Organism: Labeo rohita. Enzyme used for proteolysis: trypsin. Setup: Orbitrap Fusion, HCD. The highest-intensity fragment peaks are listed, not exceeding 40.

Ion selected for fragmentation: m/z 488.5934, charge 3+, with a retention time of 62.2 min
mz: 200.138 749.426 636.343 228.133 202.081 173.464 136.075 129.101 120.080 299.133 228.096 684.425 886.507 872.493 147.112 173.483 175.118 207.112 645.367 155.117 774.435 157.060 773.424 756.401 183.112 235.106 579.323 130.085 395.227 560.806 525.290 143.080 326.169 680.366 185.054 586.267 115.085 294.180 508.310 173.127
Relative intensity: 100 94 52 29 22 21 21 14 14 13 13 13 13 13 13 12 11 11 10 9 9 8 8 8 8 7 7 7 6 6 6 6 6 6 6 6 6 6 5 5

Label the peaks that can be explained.
147.112 y1, 294.180 y2, 395.227 y3, 508.310 y4, 645.367 y5, 773.424 y6, 886.507 y7, 525.290 y8^2, 560.806 y9^2, 202.081 b2, 129.101 y1-18, 130.085 y1-17, 756.401 y6-17, 185.054 b2-17, 120.080 F immonium, 136.075 Y immonium

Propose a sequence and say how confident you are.
SNAAAYLQHLTFK [99%]

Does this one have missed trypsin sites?
Zero missed sites.

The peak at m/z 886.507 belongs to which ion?
m/z 886.507 = y7; the last 7 residues (LQHLTFK), charge 1+.